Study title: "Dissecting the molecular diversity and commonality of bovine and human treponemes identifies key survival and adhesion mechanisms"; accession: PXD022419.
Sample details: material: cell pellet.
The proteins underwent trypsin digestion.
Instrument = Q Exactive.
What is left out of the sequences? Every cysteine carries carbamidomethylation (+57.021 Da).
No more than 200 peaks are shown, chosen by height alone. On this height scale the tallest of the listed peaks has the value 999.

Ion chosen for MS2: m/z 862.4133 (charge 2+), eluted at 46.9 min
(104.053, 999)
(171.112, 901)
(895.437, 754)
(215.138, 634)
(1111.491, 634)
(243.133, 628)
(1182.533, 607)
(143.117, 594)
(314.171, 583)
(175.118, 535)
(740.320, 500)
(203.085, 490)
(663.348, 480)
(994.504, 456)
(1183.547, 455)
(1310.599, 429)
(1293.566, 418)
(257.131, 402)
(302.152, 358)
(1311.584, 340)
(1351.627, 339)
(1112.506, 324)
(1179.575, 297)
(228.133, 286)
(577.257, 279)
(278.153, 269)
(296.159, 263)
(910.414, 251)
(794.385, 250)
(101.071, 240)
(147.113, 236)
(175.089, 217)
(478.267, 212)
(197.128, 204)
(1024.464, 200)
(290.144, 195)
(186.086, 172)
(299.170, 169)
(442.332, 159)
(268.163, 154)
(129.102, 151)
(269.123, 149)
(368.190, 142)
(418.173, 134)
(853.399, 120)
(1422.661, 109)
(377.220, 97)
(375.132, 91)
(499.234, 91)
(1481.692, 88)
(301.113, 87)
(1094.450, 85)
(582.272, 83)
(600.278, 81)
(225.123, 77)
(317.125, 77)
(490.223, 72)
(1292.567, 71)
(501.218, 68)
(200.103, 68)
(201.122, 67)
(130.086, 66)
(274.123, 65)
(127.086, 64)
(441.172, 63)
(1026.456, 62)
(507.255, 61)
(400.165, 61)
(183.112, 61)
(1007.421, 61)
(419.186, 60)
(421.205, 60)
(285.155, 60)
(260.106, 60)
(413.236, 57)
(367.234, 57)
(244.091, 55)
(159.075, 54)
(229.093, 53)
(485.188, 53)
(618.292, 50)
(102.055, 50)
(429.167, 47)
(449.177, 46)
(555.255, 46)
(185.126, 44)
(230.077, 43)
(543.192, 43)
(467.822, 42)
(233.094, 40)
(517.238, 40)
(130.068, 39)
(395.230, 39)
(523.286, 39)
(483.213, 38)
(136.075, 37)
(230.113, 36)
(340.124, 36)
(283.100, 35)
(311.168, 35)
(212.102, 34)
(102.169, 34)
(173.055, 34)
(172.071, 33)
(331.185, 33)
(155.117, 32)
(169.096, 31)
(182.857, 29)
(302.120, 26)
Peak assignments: 101.071 immonium Q; 104.053 immonium M; 129.102 y(1)-H2O; 130.086 y(1)-NH3; 143.117 a(2); 147.113 y(1); 171.112 b(2); 230.077 internal GDG; 244.091 internal AGD; 260.106 internal MAG; 274.123 internal AMA; 278.153 y(2); 285.155 internal GQV; 301.113 internal DGQ; 302.152 b(3); 317.125 internal MGQ; 375.132 internal MAGD; 377.220 y(3); 418.173 internal TMGQ; 478.267 y(4); 663.348 y(6); 794.385 y(7); 853.399 precursor-H2O²⁺; 895.437 y(8); 994.504 y(9); 1179.575 y(11); 1351.627 y(13); 1422.661 y(14)
Proposed sequence: VAMAGDGQVTMGQTVMK
ID confidence: high
Elemental formula: C70H122N20O24S3
Precursor mass error: +1.0 ppm
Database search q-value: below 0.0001
Neutral mass: 1722.812 Da
Order taken from the database: V1-A2, G5-D6, G7-Q8, G12-Q13
Probable co-eluting peptide: ELAVQASNGIYSAEDR, charge 2, m/z 861.92; its peaks: 175.118 y(1); 243.133 b(2); 290.144 y(2); 314.171 b(3); 413.236 b(4); 419.186 y(3); 490.223 y(4); 577.257 y(5); 740.320 y(6); 1024.464 y(9); 1111.491 y(10); 1182.533 y(11); 1310.599 y(12)